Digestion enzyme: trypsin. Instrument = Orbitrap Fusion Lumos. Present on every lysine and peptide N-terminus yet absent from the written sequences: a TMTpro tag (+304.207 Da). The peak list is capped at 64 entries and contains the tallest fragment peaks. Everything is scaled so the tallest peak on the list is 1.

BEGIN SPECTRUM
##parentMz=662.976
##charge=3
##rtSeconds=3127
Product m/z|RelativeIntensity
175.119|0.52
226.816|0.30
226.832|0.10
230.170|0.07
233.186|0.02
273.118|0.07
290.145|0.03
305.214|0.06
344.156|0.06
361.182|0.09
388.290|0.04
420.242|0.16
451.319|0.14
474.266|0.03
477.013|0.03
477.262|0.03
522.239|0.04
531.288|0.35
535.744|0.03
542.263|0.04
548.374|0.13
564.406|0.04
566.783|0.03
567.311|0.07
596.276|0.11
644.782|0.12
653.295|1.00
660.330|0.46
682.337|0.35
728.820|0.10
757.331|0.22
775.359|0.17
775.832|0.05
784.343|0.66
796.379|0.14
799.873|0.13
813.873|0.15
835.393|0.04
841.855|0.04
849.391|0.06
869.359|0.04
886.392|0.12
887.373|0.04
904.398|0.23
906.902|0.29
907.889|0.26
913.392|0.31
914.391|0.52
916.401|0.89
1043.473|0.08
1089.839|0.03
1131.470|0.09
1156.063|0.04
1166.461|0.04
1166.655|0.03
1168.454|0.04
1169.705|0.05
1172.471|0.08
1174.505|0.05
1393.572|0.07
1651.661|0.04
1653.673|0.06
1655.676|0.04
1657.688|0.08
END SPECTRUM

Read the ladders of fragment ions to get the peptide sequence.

The 3+ precursor at m/z 662.976 corresponds to a neutral mass of 1985.906 Da.

Beginning at water plus a proton (19.018), read the y ions from the C-terminus:
y1 175.119: +156.101 = R
y2 290.145: +115.026 = D
y3 361.182: +71.037 = A
y4 474.266: +113.084 = L/I
y5 531.288: +57.022 = G
y6 660.330: +129.042 = E
y7 775.359: +115.029 = D
y8 904.398: +129.039 = E
From: last y ion; to: whole peptide (MH+); difference: 1082.52 = unidentified residues

b series (read from the N-terminus; start 1.007, a proton):
b1 420.242: +419.235 = tentatively D, after taking off the terminal +304.21
b2 567.311: +147.069 = F
b3 682.337: +115.026 = D
b4 796.379: +114.042 = N

The complement of y 904.398 lies 287.14 from b 796.379: tentatively M + R, or T + W, order unknown

Combined: (419.235 Da)FDN(287.14 Da)EDEGLADR. These steps give only the mass of each gap. Read L as L or I.

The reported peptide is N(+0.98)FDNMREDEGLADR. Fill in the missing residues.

Gap 419.235 -> (+304.21)-N(+0.98) (419.234)
Gap 287.14 -> MR (287.142)
Calculated mass 1985.907 Da; observed 1985.906 Da.

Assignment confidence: 0.99
Explained peaks: y1 175.119; y2 290.145; y3 361.182; y4 474.266; y5 531.288; y6 660.330; y7 775.359; y8 904.398; y10++ 596.276; y11++ 653.295; y13++ 784.343; b1 420.242; b2 567.311; b3 682.337; b4 796.379; b6++ 542.263; b9++ 728.820; b10++ 757.331; b11++ 813.873; b12++ 849.391; b13++ 906.902; y2-NH3 273.118; y3-NH3 344.156; y8-H2O 886.392; y8-NH3 887.373; y9-NH3 1043.473; y9-NH3++ 522.239; y10-NH3 1174.505; y11-NH3++ 644.782; y13-NH3++ 775.832; tag ion 305.214